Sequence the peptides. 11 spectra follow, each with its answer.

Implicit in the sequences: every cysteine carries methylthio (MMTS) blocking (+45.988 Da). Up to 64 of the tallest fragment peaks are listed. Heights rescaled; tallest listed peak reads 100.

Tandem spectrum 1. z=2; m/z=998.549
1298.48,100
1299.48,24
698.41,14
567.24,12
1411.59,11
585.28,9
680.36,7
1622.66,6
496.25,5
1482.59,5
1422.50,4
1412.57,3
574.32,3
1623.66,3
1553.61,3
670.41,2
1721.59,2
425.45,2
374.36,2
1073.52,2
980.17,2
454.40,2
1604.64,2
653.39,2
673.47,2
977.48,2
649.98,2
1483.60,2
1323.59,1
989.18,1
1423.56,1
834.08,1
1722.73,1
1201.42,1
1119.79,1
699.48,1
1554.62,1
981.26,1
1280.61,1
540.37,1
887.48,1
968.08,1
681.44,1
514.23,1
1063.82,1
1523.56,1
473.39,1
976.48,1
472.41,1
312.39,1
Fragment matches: [(574.32, "y5"), (1298.48, "y12"), (1411.59, "y13 +L"), (1482.59, "y14 +A"), (1553.61, "y15 +A"), (585.28, "b6"), (698.41, "b7 +L"), (1422.50, "b14"), (1622.66, "b16 +TV"), (496.25, "b5-H2O"), (567.24, "b6-H2O"), (680.36, "b7-H2O"), (670.41, "a7"), (681.44, "b7-H2O 13C"), (699.48, "b7 13C"), (1299.48, "y12 13C"), (1412.57, "y13 13C"), (1423.56, "b14 13C"), (1483.60, "y14 13C"), (1554.62, "y15 13C"), (1623.66, "b16 13C")]
Rank 1: SLEIAALPQADDVVTVVQK
Confidence in the match: 0.99

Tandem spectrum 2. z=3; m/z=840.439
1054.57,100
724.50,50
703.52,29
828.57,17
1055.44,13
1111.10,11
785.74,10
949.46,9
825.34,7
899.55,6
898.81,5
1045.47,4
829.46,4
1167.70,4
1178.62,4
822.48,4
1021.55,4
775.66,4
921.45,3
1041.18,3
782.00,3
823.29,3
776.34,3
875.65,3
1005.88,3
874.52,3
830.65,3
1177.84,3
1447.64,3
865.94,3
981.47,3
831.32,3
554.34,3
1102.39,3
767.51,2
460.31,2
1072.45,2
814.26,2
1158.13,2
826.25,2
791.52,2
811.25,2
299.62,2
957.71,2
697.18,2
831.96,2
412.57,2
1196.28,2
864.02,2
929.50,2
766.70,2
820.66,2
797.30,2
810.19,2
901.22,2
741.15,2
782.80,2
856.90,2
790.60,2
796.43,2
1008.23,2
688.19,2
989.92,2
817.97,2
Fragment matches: [(460.31, "y4"), (554.34, "y9 2+"), (1447.64, "y12 +PKD"), (724.50, "y12 2+"), (782.00, "y13 2+ +D"), (825.34, "y14 2+ +S"), (898.81, "y15 2+ +F"), (949.46, "y16 2+ +T"), (1005.88, "y17 2+ +L"), (1054.57, "y18 2+ +P"), (703.52, "y18 3+"), (1111.10, "y19 2+ +L"), (1167.70, "y20 2+ +L"), (1072.45, "b10"), (1021.55, "b18-H2O 2+"), (785.74, "b21-H2O 3+")]
Rank 1: QGLLPLTFSDPKDYDKIQPTDK
Confidence in the match: 0.99

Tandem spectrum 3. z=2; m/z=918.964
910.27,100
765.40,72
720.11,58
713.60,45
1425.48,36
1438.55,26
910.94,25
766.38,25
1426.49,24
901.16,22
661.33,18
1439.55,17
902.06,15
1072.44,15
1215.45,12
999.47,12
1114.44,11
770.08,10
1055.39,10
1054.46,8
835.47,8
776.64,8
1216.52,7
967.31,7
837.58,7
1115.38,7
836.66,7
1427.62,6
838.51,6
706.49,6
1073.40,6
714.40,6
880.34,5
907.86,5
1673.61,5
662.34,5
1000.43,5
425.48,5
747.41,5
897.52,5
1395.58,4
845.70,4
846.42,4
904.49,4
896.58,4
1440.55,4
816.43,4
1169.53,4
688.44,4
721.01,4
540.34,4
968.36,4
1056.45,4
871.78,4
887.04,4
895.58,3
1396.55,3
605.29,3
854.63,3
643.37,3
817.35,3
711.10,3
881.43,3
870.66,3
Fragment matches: [(765.40, "y6"), (880.34, "y7 +D"), (967.31, "y8 +S"), (1114.44, "y9 +F"), (1215.45, "y10 +T"), (1425.48, "y12 +PL"), (713.60, "y12 2+"), (770.08, "y13 2+ +L"), (1072.44, "b10"), (1169.53, "b11 +P"), (605.29, "b6-NH3"), (1054.46, "b10-H2O"), (1055.39, "b10-NH3"), (1395.58, "b13-NH3"), (1673.61, "b15-NH3"), (910.27, "precursor-H2O 2+"), (910.94, "precursor-NH3 2+"), (766.38, "y6 13C"), (881.43, "y7 13C"), (968.36, "y8 13C"), (1056.45, "b10-NH3 13C"), (1073.40, "b10 13C"), (1115.38, "y9 13C"), (1216.52, "y10 13C"), (1396.55, "b13-NH3 13C"), (1426.49, "y12 13C")]
Rank 1: QGLLPLTFSDPKDYDK
Confidence in the match: 0.90

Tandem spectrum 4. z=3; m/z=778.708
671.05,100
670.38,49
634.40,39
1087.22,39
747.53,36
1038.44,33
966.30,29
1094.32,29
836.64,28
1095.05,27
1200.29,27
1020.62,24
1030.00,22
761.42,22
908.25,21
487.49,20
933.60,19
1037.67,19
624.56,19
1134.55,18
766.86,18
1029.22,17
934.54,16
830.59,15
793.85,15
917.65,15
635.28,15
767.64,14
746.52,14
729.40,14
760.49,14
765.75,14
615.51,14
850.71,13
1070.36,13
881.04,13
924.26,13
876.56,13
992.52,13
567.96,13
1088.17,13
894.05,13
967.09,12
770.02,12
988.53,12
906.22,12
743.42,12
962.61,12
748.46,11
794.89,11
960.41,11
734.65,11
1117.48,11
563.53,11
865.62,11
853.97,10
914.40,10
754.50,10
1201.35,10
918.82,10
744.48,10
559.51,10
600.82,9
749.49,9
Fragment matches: [(487.49, "y4"), (634.40, "y5 +F"), (747.53, "y6 +L"), (876.56, "y7 +E"), (933.60, "y8 +G"), (1134.55, "y10 +SN"), (567.96, "y10 2+"), (624.56, "y11 2+ +I"), (734.65, "y13 2+ +GY"), (1087.22, "b9"), (600.82, "b10 2+ +I"), (988.53, "b17 2+"), (1038.44, "b18 2+ +V"), (1070.36, "b9-NH3"), (635.28, "y5 13C"), (748.46, "y6 13C"), (1088.17, "b9 13C")]
Rank 1: IYDMDNDGYISNGELFQVLK
Confidence in the match: 0.99

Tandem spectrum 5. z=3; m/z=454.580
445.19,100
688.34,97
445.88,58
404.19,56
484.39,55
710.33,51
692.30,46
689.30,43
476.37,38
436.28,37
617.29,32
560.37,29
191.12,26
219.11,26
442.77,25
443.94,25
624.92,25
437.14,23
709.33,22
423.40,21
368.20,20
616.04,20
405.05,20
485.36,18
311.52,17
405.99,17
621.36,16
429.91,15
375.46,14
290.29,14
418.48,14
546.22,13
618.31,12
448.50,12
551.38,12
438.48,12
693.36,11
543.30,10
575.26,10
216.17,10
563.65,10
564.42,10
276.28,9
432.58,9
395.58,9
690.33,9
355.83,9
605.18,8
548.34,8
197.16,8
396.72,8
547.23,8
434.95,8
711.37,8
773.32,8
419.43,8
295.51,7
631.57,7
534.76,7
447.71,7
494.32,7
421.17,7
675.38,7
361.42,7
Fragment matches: [(276.28, "y2 +TR"), (476.37, "y4 +TV"), (445.88, "y8 2+"), (560.37, "y10 2+ +KT"), (624.92, "y11 2+ +E"), (773.32, "b7"), (494.32, "b9 2+ +LT"), (434.95, "b8-H2O 2+"), (534.76, "b10-H2O 2+")]
Rank 1: IEKTDGELTVTR
Confidence in the match: 0.98

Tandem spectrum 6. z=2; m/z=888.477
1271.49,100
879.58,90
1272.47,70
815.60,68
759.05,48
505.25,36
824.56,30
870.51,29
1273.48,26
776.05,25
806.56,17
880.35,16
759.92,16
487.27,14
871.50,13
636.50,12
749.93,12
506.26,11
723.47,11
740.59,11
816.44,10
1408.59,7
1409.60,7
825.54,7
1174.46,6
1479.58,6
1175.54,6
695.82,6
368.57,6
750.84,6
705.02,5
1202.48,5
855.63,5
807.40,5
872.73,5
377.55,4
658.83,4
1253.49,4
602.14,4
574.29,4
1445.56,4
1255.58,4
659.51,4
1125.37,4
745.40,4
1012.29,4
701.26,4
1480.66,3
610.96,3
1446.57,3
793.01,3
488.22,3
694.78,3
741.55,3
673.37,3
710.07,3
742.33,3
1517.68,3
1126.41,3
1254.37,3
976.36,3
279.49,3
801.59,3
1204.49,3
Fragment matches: [(673.37, "y6"), (976.36, "y9 +ATM"), (1271.49, "y12 +PPT"), (636.50, "y12 2+"), (1408.59, "y13 +H"), (1479.58, "y14 +A"), (740.59, "y14 2+"), (776.05, "y15 2+ +A"), (824.56, "y16 2+ +P"), (505.25, "b5"), (602.14, "b6 +P"), (1202.48, "b12"), (1445.56, "b14 +NE"), (723.47, "b14 2+"), (759.05, "b15 2+ +A"), (1253.49, "y12-H2O"), (487.27, "b5-H2O"), (749.93, "b15-H2O 2+"), (806.56, "b16-H2O 2+"), (815.60, "b16 2+ or y16-H2O 2+"), (879.58, "precursor-H2O 2+"), (506.26, "b5 13C"), (1254.37, "y12-H2O 13C"), (1272.47, "y12 13C"), (1409.60, "y13 13C"), (1446.57, "b14 13C"), (1480.66, "y14 13C")]
Rank 1: KPAAHPPTATMVNEAIK
Confidence in the match: 0.99

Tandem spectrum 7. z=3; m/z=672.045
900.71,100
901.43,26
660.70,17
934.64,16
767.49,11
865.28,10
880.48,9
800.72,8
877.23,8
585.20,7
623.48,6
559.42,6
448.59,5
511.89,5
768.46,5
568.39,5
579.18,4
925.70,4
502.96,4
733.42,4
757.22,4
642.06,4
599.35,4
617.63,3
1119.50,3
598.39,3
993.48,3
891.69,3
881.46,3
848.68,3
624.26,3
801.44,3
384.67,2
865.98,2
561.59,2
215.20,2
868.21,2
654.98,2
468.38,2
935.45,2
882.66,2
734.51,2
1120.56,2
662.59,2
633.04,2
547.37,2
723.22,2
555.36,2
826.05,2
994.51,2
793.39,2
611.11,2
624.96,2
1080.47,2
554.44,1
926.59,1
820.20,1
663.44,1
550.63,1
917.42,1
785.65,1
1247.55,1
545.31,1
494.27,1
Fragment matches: [(767.49, "y7"), (561.59, "y10 2+ +LIK"), (757.22, "y13 2+ +YEV"), (800.72, "y14 2+ +S"), (865.28, "y15 2+ +E"), (900.71, "y16 2+ +A"), (215.20, "b2 +TI"), (1119.50, "b10"), (768.46, "y7 13C"), (1120.56, "b10 13C")]
Rank 1: TIAESYEVLIKPDGIPLR
Confidence in the match: 0.99

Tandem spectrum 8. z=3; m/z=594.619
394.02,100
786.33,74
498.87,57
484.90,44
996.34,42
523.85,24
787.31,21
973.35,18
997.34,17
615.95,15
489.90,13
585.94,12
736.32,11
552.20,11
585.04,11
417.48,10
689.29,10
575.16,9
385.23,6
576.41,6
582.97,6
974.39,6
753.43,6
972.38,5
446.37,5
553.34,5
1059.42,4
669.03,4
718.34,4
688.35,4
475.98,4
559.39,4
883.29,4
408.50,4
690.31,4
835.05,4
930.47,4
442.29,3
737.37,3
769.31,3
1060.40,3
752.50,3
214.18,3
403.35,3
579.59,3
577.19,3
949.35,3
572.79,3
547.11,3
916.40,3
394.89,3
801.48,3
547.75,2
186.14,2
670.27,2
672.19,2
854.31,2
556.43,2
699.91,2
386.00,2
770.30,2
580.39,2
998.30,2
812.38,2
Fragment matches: [(575.16, "y5"), (689.29, "y6 +N"), (786.33, "y7 +P"), (394.02, "y7 2+"), (949.35, "y8 +Y"), (523.85, "y9 2+ +P"), (615.95, "y11 2+ +PS"), (835.05, "y15 2+"), (552.20, "b5"), (736.32, "b7 +PS"), (417.48, "b8 2+ +P"), (996.34, "b9 +Y"), (498.87, "b9 2+"), (718.34, "b7-H2O"), (489.90, "b9-H2O 2+ or y13 3+"), (553.34, "b5 13C"), (690.31, "y6 13C"), (737.37, "b7 13C"), (787.31, "y7 13C"), (997.34, "b9 13C")]
Rank 1: LSDHVPSPYPNEEAAR
Confidence in the match: 0.99

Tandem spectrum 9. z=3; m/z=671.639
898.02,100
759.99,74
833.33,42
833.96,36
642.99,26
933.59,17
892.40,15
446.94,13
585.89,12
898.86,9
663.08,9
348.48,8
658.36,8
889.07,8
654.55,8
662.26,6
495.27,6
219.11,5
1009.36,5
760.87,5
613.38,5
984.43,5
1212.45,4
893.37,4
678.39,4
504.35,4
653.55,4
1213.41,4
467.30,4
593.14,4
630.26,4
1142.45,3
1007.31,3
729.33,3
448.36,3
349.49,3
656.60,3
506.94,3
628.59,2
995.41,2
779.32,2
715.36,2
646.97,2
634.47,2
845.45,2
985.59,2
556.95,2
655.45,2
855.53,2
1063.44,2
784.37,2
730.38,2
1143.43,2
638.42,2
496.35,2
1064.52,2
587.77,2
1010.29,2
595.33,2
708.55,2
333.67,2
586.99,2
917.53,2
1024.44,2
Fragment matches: [(595.33, "y4"), (892.40, "y7 +PEA"), (585.89, "y9 2+ +YD"), (642.99, "y10 2+ +N"), (678.39, "y11 2+ +A"), (759.99, "y12 2+ +Y"), (833.33, "y13 2+ +F"), (898.02, "y14 2+ +E"), (933.59, "y15 2+ +A"), (219.11, "b2 +FA"), (658.36, "b5 +EFY"), (729.33, "b6 +A"), (448.36, "y3-H2O"), (467.30, "a4"), (893.37, "y7 13C")]
Rank 1: FAEFYANYDPEAEYKR
Confidence in the match: 0.99

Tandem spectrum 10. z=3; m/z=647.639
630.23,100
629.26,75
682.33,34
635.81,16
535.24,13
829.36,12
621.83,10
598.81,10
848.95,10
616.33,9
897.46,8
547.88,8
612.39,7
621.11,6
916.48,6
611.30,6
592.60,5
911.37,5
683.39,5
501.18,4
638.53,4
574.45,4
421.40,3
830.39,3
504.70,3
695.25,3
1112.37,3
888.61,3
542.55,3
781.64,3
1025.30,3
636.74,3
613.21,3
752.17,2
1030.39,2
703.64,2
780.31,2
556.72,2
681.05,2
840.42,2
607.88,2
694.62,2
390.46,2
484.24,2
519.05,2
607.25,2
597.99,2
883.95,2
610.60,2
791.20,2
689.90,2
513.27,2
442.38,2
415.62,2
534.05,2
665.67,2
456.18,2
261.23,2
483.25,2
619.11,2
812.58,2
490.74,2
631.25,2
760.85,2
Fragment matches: [(535.24, "y4"), (682.33, "y5 +F"), (829.36, "y6 +F"), (916.48, "y7 +S"), (1030.39, "y8 +N"), (848.95, "y13 2+"), (897.46, "y14 2+ +P"), (598.81, "y14 3+"), (780.31, "b6"), (911.37, "b7 +M"), (1112.37, "b9 +NS"), (556.72, "b9 2+"), (630.23, "b10 2+ +F"), (883.95, "b14 2+"), (683.39, "y5 13C"), (830.39, "y6 13C")]
Rank 1: FPDKEYMNSFFNFVR
Confidence in the match: 0.99

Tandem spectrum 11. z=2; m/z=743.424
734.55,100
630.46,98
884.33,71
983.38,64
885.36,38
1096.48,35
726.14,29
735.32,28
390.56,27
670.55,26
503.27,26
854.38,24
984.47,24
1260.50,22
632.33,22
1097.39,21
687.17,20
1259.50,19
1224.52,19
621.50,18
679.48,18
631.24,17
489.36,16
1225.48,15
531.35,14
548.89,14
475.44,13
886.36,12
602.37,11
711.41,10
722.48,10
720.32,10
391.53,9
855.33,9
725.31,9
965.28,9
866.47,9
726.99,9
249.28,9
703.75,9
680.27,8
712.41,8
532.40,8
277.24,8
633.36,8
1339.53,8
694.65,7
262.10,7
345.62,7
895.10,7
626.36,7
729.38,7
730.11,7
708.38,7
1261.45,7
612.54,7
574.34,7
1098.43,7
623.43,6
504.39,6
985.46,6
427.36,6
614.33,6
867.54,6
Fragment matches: [(262.10, "y2 +DK"), (632.33, "y5 +ELK"), (884.33, "y7 +HD"), (983.38, "y8 +V"), (1096.48, "y9 +L"), (1259.50, "y10 +Y"), (630.46, "y10 2+"), (602.37, "b5"), (854.38, "b7 +HD"), (1224.52, "b10 +ELK"), (1339.53, "b11 +D"), (614.33, "y5-H2O"), (729.38, "y6-H2O"), (574.34, "a5"), (503.27, "y4 or b4"), (548.89, "y9 2+ or b9 2+"), (734.55, "precursor-H2O 2+"), (633.36, "y5 13C"), (855.33, "b7 13C"), (885.36, "y7 13C"), (984.47, "y8 13C"), (1097.39, "y9 13C"), (1225.48, "b10 13C")]
Rank 1: IIYLVHDELKDK
Confidence in the match: 0.90

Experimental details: The biological material was derived from Bemisia tabaci. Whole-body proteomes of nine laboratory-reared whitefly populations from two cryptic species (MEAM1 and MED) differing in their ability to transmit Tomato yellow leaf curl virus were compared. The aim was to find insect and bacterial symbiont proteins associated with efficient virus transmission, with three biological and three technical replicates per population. Recorded for this sample: material: whole adult insects; medium: cotton seedlings. The proteins had been digested by trypsin. Instrument used: LTQ Orbitrap Velos. Low-resolution MS/MS; allow 0.5 m/z on fragment masses.